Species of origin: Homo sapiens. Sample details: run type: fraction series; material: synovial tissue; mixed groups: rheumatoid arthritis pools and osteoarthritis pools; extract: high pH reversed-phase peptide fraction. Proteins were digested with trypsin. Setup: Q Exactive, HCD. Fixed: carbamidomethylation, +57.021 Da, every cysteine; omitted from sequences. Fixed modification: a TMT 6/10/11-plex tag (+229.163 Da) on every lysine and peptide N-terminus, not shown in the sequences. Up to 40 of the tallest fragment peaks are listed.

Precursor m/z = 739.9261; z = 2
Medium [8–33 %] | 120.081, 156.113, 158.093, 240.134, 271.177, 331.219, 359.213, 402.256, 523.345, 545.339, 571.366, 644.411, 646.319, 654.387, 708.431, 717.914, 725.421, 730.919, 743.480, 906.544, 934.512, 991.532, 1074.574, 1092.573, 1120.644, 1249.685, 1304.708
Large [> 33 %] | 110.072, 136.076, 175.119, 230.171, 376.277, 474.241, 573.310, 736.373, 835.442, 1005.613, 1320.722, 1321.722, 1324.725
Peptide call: EDVYVVGTVLR
Chance of being right: 99%
Elemental formula: C64[13C]4H112N15[15N]O20; Theoretical neutral mass: 1477.8343 Da; Intensity explained: 67%; Bonds covered: 9 of 10; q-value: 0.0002; Taxon: Homo sapiens; Neutral mass: 1477.838 Da; Order taken from the database: V9-L10
Peak assignments: 175.12 is y1, 545.34 is y5, 644.41 is y6, 743.48 is y7, 906.54 is y8, 1005.61 is y9, 1120.64 is y10, 359.21 is b1, 474.24 is b2, 573.31 is b3, 736.37 is b4, 835.44 is b5, 934.51 is b6, 991.53 is b7, 1092.57 is b8, 158.09 is y1-17, 271.18 is y2-17, 1074.57 is b8-18, 331.22 is a1, 730.92 is prec-18^2+, 136.08 is Imm-Y, 230.17 is whole tag